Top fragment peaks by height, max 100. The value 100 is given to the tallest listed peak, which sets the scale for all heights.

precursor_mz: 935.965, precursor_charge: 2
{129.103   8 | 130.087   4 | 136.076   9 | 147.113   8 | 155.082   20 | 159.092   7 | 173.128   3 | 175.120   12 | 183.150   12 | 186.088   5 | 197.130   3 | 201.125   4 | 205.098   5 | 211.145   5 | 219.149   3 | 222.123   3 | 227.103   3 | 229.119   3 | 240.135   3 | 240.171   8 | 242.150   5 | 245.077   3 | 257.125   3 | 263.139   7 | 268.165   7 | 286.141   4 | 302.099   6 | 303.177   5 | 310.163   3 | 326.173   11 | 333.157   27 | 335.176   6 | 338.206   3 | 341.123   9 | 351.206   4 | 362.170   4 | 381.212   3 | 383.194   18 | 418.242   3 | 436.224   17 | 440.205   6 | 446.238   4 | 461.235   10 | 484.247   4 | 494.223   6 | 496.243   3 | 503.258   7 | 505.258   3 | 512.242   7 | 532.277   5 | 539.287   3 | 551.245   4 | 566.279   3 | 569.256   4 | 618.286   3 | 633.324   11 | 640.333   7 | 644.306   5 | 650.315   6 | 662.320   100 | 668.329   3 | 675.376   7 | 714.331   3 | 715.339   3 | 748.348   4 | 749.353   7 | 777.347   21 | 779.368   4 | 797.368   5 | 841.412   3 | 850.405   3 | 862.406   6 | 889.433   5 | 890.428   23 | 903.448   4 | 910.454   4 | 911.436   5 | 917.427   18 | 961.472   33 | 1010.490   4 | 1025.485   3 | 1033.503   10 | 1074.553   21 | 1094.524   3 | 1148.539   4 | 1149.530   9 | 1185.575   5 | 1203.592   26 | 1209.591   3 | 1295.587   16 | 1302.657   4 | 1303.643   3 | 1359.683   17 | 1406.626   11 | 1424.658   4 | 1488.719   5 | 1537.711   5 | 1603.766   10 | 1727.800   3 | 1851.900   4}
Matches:
1. GPIDEGVELAIDPETGMK, 99%
Elemental formula: C80H131N19O30S | Share of listed intensity explained: 59% | Cleavages seen: 14 of 17 | From protein: Uncharacterized protein (SMACR_02856, A0A8S8ZPR3) | Residues: 155-172 | Protein's organism: Sordaria macrospora
Ion assignments: y1-H2O+ (129.103) | y1-NH3+ (130.087) | y1+ (147.113) | b2+ (155.082) | internal PI-CO (183.150) | internal ID-CO (201.125) | internal PI (211.145) | internal PE (227.103) | internal ID (229.119) | a3+ (240.171) | internal DE (245.077) | b3+ (268.165) | internal EGV (286.141) | internal DEG (302.099) | internal PID (326.173) | y3+ (335.176) | b4+ (383.194) | y4+ (436.224) | b5-H2O+ (494.223) | b5+ (512.242) | b6-H2O+ (551.245) | b6+ (569.256) | a7+ (640.333) | y6-H2O+ (644.306) | b7-H2O+ (650.315) | y6+ (662.320) | b7+ (668.329) | y7+ (777.347) | b8-H2O+ (779.368) | b8+ (797.368) | y16-NH3++ (850.405) | y8+ (890.428) | b9+ (910.454) | y9+ (961.472) | y10+ (1074.553) | y11-H2O+ (1185.575) | y11+ (1203.592) | b12+ (1209.591) | y12+ (1302.657) | y13+ (1359.683) | y14+ (1488.719) | y15+ (1603.766)

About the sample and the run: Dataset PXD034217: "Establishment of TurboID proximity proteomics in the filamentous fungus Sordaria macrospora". Derived from Sordaria macrospora. Sample conditions: material: mycelium; medium: Sordaria Westergaard's medium with 50 nM biotin and 40 mg/L arginine; time: 4 days growth; treatment: biotin boost 10 µM, 30 min; extract: biotin affinity purification (Strep-Tactin). The peptides come from proteins digested with trypsin. Which instrument? Q Exactive HF. Where isotope peaks gave a fragment's charge, it was converted to its singly charged m/z.